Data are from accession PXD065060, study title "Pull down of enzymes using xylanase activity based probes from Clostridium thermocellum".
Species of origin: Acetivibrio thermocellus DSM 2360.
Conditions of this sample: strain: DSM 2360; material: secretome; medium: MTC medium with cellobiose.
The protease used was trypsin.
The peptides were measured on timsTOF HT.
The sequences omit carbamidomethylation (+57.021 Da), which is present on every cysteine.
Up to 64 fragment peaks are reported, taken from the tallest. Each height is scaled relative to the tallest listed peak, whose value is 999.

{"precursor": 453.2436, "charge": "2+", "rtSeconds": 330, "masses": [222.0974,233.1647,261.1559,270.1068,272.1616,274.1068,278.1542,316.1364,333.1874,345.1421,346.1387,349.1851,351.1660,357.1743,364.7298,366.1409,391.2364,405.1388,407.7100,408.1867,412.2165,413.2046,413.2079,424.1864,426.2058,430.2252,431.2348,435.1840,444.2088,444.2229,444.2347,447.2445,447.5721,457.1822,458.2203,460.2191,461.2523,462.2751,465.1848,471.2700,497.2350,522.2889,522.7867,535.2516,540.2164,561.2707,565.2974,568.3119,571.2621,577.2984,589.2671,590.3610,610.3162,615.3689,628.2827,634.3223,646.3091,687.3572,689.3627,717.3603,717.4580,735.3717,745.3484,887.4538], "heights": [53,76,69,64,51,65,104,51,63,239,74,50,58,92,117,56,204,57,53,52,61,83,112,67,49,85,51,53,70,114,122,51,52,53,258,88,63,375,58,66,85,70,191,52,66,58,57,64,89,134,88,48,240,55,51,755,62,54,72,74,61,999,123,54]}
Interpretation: GLTGDALMK (very high, 99%)
PTMs: none
Mass error: +4.2 ppm
Source protein: Beta-xylanase (Cthe_2590, A3DIL1)
Protein positions: 308-316
Stretches of unproven order: G1-L2, M8-K9
Annotation:
735.37 y7
634.32 y6
462.28 y4
610.32 b7-H2O
345.14 int TGDA
391.24 y3
577.30 y5
444.23 precursor-H2O++
278.15 y2
357.17 int GDAL
497.24 b6-H2O
717.36 y7-H2O
444.21 b5
272.16 b3